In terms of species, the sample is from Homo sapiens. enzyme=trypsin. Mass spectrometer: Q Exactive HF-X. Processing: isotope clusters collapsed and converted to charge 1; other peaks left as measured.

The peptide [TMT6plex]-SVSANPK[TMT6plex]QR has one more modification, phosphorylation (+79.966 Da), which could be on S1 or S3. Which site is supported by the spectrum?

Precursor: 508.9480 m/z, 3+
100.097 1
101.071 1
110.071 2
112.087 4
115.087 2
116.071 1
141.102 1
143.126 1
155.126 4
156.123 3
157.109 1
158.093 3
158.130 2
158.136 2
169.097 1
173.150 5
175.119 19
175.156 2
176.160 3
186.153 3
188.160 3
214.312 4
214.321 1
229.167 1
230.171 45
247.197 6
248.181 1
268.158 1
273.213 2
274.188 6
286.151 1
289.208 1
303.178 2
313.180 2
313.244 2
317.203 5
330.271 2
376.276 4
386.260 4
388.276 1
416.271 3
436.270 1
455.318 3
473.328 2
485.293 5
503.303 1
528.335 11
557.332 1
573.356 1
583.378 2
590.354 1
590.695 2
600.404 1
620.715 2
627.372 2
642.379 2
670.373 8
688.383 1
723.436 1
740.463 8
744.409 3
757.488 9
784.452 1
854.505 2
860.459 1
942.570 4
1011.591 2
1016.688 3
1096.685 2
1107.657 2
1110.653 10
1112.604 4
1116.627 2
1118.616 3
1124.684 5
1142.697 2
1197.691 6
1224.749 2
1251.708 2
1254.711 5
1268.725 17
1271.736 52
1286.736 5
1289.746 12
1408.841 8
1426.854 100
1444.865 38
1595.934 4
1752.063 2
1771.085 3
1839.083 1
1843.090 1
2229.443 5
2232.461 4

The modification sits at S3, so the peptide is [TMT6plex]-SVS[Phospho]ANPK[TMT6plex]QR. Modification at S3 explains b1 at 317.203 and b2 at 416.271; modification at S1 does not.

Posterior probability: 99%
Assigned peaks: imm. Q (101.071) | imm. R-NH3 (112.087) | y1-H2O (157.109) | y1-NH3 (158.093) | y1 (175.119) | intact tag (230.171) | y2-NH3 (286.151) | a1 (289.208) | y2 (303.178) | b1 (317.203) | a2 (388.276) | b2 (416.271) | y5 2+ (436.270) | b3-H3PO4 (485.293) | b5-H3PO4 (670.373) | y4-NH3 (740.463) | y4 (757.488) | y5-NH3 (854.505) | y6 (942.570) | y7-H3PO4 (1011.591) | y8-H3PO4 (1110.653) | b7-H3PO4 (1124.684)